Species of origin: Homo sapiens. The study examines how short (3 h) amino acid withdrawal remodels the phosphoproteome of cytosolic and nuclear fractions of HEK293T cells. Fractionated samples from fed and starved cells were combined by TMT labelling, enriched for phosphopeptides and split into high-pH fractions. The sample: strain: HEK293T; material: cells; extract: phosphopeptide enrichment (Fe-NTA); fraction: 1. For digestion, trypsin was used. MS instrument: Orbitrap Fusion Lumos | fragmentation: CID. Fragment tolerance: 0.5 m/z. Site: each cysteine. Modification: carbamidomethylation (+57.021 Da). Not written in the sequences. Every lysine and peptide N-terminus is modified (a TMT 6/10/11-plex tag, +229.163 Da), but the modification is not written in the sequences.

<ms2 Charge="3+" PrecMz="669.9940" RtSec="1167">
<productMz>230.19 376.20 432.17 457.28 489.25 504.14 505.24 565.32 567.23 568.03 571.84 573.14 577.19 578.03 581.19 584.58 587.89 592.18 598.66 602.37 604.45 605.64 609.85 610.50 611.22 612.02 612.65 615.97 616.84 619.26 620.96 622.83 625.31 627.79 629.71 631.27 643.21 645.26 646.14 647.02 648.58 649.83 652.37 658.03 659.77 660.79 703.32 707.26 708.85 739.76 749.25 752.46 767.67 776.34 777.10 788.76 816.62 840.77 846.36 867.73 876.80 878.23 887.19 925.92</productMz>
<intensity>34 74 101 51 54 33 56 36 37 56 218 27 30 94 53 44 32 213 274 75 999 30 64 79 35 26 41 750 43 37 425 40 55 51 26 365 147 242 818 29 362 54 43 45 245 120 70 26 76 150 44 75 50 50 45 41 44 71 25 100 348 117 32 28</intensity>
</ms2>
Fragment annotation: 615.97 is y6++, 659.77 is b8-H3PO4++, 592.18 is y3, 739.76 is y9-H3PO4++, 432.17 is b2, 708.85 is b8++, 752.46 is b9++, 602.37 is b7-H3PO4++, 376.20 is y1, 703.32 is b9-H3PO4++, 505.24 is y2, 776.34 is y5-H3PO4, 707.26 is y4, 846.36 is y10++
Interpretation: SDSEEKS(ph)DSEK - high
Elemental formula: C71[13C]12H138N16[15N]3O35P | Calculated mass: 2006.9654 Da | Share of listed intensity explained: 24% | Bond coverage: 7 of 10 | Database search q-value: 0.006 | From protein: Translocation protein SEC62 (SEC62, Q99442) | Position in protein: 307-317 | Neutral mass: 2006.960 Da | Order not shown by the fragments: S3-E5, K6-S7